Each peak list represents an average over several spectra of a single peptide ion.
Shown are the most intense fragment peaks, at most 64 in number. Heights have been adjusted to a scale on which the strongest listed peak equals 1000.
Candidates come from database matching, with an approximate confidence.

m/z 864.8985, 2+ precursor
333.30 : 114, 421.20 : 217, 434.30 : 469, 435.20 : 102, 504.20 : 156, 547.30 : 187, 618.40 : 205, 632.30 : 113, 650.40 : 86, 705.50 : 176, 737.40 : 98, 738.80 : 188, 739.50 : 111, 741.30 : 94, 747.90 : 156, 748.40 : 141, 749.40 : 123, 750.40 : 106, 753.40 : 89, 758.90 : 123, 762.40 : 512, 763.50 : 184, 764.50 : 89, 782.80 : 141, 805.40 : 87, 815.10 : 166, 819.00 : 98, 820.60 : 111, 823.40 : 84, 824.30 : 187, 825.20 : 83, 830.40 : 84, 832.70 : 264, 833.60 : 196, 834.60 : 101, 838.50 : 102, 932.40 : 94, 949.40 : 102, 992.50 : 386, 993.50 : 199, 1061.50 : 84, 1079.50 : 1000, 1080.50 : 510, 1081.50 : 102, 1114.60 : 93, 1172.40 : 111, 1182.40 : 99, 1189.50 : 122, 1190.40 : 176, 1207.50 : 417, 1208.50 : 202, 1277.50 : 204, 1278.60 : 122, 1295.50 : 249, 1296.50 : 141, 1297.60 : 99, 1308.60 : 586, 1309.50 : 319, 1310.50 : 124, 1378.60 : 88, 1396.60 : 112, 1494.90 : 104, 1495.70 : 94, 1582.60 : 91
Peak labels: 333.30 -> y2+, 434.30 -> y3+, 547.30 -> y4+, 618.40 -> y5+, 705.50 -> y6+, 762.40 -> y7+, 992.50 -> y9+, 1079.50 -> y10+, 1207.50 -> y11+, 1308.60 -> y12+, 747.90 -> y13++, 421.20 -> b3+, 737.40 -> b6+, 1182.40 -> b11+, 1295.50 -> b12+, 1396.60 -> b13+, 1582.60 -> b14+, 1061.50 -> y10-H2O+, 504.20 -> b4-H2O+, 632.30 -> b5-H2O+, 949.40 -> b8-H2O+, 1277.50 -> b12-H2O+, 1378.60 -> b13-H2O+, 435.20 -> y3+ M+1, 763.50 -> y7+ M+1, 993.50 -> y9+ M+1, 1080.50 -> y10+ M+1, 1208.50 -> y11+ M+1, 1278.60 -> b12-H2O+ M+1, 1296.50 -> b12+ M+1, 1309.50 -> y12+ M+1
Best match: M[Oxidation]SWTQSETGSAITWK
Assignment confidence: 99%
Close rivals: none
Chemical formula: C75H113N19O26S; Calculated mass: 1727.7825 Da; Explained intensity: 66%; Bond coverage: 12 of 14; Protein's organism: Escherichia coli; Order not shown by the fragments: M1-S2, E7-T8

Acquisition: The origin of the sample is Escherichia coli. Frag. method: CID. Fragment masses are of low resolution, good to about 0.5 m/z.